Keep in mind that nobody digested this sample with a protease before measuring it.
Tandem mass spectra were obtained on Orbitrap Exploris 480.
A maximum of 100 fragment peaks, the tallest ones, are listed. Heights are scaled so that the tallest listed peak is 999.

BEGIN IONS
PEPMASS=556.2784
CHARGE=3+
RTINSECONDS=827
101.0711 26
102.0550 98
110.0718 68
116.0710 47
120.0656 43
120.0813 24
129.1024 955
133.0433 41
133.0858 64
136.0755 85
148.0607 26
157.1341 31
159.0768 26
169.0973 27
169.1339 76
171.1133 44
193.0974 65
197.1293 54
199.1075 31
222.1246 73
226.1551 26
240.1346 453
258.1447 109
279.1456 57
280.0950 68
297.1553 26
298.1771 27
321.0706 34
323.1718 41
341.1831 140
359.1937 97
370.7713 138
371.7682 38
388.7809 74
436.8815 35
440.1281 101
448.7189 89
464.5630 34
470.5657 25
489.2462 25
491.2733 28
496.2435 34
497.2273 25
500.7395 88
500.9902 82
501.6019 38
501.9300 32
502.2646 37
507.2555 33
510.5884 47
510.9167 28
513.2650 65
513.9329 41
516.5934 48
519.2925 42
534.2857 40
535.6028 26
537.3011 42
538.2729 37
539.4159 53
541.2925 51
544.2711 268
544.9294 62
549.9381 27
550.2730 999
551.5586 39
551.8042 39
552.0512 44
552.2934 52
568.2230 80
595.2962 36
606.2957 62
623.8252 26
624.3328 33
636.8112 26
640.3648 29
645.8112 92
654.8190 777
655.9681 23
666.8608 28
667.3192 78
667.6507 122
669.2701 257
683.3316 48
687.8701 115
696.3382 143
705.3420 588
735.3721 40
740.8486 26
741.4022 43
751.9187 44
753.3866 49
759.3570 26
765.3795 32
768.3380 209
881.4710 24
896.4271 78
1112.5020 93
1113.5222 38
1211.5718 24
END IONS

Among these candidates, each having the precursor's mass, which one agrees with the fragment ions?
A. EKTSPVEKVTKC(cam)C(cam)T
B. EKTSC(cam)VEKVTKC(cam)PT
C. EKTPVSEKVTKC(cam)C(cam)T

Answer C: EKTPVSEKVTKC(cam)C(cam)T. Matched b and y ion counts: 12 for A, 6 for B and 15 for C.

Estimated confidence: secure
Explained peaks:
| m/z | ion |
|---|---|
| 102.0550 | a1 |
| 120.0656 | y1 |
| 133.0433 | immonium C(cam) |
| 169.1339 | int PV-CO |
| 171.1133 | int TP-CO |
| 197.1293 | int PV |
| 199.1075 | int TP |
| 240.1346 | b2-H2O |
| 258.1447 | b2 |
| 280.0950 | y2 |
| 298.1771 | int TPV |
| 321.0706 | int C(cam)C(cam) |
| 341.1831 | b3-H2O |
| 359.1937 | b3 |
| 436.8815 | y11+++ |
| 440.1281 | y3 |
| 448.7189 | y7++ |
| 470.5657 | y12+++ |
| 489.2462 | int VTKC(cam) |
| 491.2733 | b9-NH3++ |
| 513.2650 | y13+++ |
| 537.3011 | b5-H2O |
| 541.2925 | b10-H2O++ |
| 550.2730 | p-H2O+++ |
| 568.2230 | y4 |
| 606.2957 | y10++ |
| 624.3328 | b6-H2O |
| 640.3648 | int PVSEKV |
| 645.8112 | y11-H2O++ |
| 654.8190 | y11++ |
| 669.2701 | y5 |
| 696.3382 | y12-H2O++ |
| 705.3420 | y12++ |
| 753.3866 | b7-H2O |
| 765.3795 | b13-H2O++ |
| 768.3380 | y6 |
| 881.4710 | b8-H2O |
| 896.4271 | y7 |
| 1112.5020 | y9 |
| 1211.5718 | y10 |